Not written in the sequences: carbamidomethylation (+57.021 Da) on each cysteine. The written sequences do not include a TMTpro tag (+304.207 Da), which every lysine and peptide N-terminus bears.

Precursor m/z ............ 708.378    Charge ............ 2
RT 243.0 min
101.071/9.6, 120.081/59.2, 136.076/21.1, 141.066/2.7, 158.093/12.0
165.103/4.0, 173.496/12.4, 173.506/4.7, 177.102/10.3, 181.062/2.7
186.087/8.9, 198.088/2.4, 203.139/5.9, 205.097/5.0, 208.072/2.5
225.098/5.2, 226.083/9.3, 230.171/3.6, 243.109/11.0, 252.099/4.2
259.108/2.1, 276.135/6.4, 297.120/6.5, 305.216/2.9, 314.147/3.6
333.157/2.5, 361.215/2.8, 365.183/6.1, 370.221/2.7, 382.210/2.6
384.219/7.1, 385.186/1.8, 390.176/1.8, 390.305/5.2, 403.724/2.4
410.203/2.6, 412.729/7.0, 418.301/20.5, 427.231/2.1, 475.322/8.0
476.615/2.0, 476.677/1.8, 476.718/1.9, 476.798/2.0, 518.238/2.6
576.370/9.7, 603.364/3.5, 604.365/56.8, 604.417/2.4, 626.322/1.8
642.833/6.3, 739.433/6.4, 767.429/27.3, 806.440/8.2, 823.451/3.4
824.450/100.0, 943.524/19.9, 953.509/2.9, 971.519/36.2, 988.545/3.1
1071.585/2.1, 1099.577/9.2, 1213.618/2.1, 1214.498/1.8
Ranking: {"LGEYGFQNAL": 0.65, "LGEYGFQNAI": 0.30}
These differ only by I and L, which have the same mass.
Observed mass: 1414.741 Da
Peak assignments (top candidate):
Q immonium	101.071
F immonium	120.081
Y immonium	136.076
int(NA-CO)	158.093
int(GF-CO)	177.102
int(NA)	186.087
y2	203.139
int(GF)	205.097
int(QN)	243.109
int(FQ)	276.135
intact tag	305.216
int(QNA)	314.147
int(GFQ)	333.157
int(FQN)	390.176
a1	390.305
b1	418.301
y4-H2O	427.231
b2	475.322
a3	576.370
b3	604.365
a4	739.433
b4	767.429
b5-H2O	806.440
b5	824.450
a6	943.524
b6-H2O	953.509
b6	971.519
a7	1071.585
b7	1099.577
b8	1213.618

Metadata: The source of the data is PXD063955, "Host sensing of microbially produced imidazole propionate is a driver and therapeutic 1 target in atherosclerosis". The sample originates from Mus musculus. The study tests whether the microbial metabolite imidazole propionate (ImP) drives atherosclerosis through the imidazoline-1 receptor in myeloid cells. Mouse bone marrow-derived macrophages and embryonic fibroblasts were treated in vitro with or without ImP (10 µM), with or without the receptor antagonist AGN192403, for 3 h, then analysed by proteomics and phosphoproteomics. The digest was prepared with trypsin. Spectra from Orbitrap Fusion, fragmentation method HCD.